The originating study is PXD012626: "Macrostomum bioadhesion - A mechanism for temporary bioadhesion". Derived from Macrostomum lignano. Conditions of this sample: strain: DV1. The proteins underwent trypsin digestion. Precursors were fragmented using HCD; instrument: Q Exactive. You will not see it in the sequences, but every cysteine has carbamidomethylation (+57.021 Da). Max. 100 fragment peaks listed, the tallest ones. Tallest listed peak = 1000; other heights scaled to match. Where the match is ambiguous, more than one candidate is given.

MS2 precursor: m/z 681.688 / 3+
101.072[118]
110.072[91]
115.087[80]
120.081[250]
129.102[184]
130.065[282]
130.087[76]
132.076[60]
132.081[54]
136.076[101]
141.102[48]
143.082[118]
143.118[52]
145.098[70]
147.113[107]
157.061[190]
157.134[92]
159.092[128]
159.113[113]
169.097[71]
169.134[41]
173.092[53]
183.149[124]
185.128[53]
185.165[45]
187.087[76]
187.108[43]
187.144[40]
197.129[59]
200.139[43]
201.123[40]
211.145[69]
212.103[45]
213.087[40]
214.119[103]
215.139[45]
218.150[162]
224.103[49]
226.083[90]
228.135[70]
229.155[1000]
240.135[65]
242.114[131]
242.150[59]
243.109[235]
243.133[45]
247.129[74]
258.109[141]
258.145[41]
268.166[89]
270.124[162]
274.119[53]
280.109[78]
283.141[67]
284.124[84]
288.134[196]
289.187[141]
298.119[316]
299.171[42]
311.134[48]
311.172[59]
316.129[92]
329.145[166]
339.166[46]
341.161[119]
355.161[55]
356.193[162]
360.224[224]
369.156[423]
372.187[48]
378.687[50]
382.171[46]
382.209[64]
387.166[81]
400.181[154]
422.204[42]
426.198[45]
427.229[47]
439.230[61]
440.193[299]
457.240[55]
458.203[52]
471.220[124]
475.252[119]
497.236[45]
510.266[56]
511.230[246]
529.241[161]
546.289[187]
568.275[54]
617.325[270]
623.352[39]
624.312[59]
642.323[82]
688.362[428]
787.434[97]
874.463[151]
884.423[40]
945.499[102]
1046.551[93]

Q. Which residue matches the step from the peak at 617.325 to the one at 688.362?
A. A gap of 71.037 fits alanine (A), residue mass 71.037.

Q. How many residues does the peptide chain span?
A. Residue count: 21.

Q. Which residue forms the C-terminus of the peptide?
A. K, that is, lysine.

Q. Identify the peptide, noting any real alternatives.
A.
1. EWAAAINQLTASVAAADAAAK (99%)

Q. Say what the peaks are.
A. 147.113 -> y1+ | 218.150 -> y2+ | 289.187 -> y3+ | 145.098 -> y3++ | 360.224 -> y4+ | 475.252 -> y5+ | 546.289 -> y6+ | 617.325 -> y7+ | 688.362 -> y8+ | 787.434 -> y9+ | 874.463 -> y10+ | 945.499 -> y11+ | 1046.551 -> y12+ | 316.129 -> b2+ | 387.166 -> b3+ | 458.203 -> b4+ | 529.241 -> b5+ | 642.323 -> b6+ | 884.423 -> b8+ | 129.102 -> y1-H2O+ | 130.087 -> y1-NH3+ | 200.139 -> y2-H2O+ | 201.123 -> y2-NH3+ | 457.240 -> y5-H2O+ | 298.119 -> b2-H2O+ | 369.156 -> b3-H2O+ | 440.193 -> b4-H2O+ | 511.230 -> b5-H2O+ | 624.312 -> b6-H2O+ | 288.134 -> a2+ | 214.119 -> int. AAA | 240.135 -> int. ASV-H2O | 242.150 -> int. VAA | 258.109 -> int. AAD | 258.145 -> int. ASV | 299.171 -> int. AIN | 329.145 -> int. AAAD | 356.193 -> int. INQ | 427.229 -> int. AINQ | 101.072 -> imm. Q | 159.092 -> imm. W